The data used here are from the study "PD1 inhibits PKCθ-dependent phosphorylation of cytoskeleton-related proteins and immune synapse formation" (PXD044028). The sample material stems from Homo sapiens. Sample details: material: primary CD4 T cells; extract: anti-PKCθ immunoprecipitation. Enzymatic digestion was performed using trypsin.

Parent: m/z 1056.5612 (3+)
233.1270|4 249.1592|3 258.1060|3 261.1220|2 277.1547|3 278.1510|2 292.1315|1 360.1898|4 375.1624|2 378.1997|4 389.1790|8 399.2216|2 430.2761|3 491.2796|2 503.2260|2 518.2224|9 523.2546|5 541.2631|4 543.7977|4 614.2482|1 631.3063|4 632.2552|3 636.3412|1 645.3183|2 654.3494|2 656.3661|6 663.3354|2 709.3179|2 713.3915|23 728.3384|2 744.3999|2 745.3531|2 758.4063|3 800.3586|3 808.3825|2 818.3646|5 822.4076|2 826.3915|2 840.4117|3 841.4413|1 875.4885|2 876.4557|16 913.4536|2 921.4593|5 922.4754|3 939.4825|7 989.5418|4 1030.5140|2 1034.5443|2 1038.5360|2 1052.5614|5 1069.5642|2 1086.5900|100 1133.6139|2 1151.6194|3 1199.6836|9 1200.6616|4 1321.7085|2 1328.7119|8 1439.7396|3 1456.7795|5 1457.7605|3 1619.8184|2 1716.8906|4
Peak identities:
ion	m/z
y4	430.2761
y6 +PE	656.3661
y7 +G	713.3915
y8 +Y	876.4557
y9 +L	989.5418
y10 +P	1086.5900
y10++	543.7977
y11 +L	1199.6836
y12 +E	1328.7119
y13 +Q	1456.7795
y14 +Y	1619.8184
y15 +P	1716.8906
b2 +IY	277.1547
b3 +T	378.1997
b4 +Y	541.2631
b5 +I	654.3494
b7 +GE	840.4117
b8 +V	939.4825
b9 +L	1052.5614
b10 +V	1151.6194
y10-NH3	1069.5642
y13-NH3	1439.7396
b3-H2O	360.1898
b4-H2O	523.2546
b5-H2O	636.3412
b7-H2O	822.4076
b8-H2O	921.4593
b9-H2O	1034.5443
b10-H2O	1133.6139
a2	249.1592
int PY-CO	233.1270
int QE	258.1060
int PY	261.1220
int NPY	375.1624
int PYQ	389.1790
int IGEV	399.2216
int NPYQ	503.2260
int PYQE	518.2224
int PYQEL	631.3063
Shortlist: {"IYTYIGEVLVSVNPYQELPLYGPEAIAR": "99%"}
Formula: C149H227N33O43 | Monoisotopic mass: 3166.6591 Da | Cleavages seen: 19 of 27 | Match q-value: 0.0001 | Source protein: Unconventional myosin-Ig (MYO1G, B0I1T2)